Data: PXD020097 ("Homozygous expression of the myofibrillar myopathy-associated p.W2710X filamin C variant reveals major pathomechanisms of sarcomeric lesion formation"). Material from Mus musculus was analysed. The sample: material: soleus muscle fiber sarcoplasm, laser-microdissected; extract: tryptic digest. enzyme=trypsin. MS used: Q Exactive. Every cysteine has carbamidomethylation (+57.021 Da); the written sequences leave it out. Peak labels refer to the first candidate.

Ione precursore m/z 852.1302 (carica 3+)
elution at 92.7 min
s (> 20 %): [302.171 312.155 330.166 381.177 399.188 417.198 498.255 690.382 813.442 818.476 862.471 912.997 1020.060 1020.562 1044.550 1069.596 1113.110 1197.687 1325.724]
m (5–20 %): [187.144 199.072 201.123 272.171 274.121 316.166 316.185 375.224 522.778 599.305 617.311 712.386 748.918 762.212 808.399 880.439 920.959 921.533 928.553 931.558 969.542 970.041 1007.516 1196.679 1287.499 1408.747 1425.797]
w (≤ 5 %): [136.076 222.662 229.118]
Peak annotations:
- 199.072: b2-H2O
- 201.123: IS internal
- 229.118: VE internal
- 302.171: a3
- 312.155: b3-H2O
- 316.166: PAF internal
- 316.185: TLT internal
- 330.166: b3
- 375.224: y3
- 399.188: b4-H2O
- 417.198: b4
- 498.255: b5-H2O
- 599.305: b6-H2O
- 617.311: b6
- 690.382: y6
- 712.386: b7-H2O
- 813.442: b8-H2O
- 818.476: y7
- 862.471: y15^2+
- 912.997: y16^2+
- 931.558: y8
- 969.542: y17^2+
- 1020.060: y18^2+
- 1020.562: y18^2+ M+1
- 1069.596: y19^2+
- 1113.110: y20^2+
- 1196.679: y10
- 1325.724: y11
ID: (fo)-STISVTLTVEAVEHQIKPAFVEK (prob. 80%)
Neutral mass: 2553.369 Da